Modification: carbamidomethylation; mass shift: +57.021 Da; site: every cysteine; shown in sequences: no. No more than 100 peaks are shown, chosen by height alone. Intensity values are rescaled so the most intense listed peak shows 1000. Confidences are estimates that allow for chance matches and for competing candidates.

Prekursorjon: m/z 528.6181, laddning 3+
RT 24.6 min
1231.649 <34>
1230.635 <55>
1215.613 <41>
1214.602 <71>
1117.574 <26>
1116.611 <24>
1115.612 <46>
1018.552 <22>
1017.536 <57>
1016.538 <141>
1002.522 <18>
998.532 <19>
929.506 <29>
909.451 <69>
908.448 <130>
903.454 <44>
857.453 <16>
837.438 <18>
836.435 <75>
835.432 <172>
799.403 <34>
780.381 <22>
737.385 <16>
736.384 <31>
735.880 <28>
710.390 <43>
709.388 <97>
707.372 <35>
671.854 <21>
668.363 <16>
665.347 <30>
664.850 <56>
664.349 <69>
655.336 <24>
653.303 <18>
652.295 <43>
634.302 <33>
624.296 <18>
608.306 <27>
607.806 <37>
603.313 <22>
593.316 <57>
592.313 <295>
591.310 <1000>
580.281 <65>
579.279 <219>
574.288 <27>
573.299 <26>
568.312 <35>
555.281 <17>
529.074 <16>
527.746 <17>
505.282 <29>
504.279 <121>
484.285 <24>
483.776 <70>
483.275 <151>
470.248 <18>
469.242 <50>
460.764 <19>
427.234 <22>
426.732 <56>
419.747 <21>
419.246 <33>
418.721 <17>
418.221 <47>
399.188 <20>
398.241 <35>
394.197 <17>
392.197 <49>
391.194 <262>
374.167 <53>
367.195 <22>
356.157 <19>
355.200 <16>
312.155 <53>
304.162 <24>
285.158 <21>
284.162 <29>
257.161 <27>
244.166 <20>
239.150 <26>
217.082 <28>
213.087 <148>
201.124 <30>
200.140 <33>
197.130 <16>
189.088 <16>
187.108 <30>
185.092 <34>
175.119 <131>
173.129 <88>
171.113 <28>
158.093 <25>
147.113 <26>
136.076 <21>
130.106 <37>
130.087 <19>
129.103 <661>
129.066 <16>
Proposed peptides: no reliable match
Observed mass: 1582.832 Da

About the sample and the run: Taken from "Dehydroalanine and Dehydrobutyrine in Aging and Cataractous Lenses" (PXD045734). Taxonomy: Homo sapiens. Sample details: material: lens fiber cells; extract: urea-insoluble fraction. Protease for the digest: trypsin. Spectra were acquired by HCD fragmentation; the instrument was Q Exactive.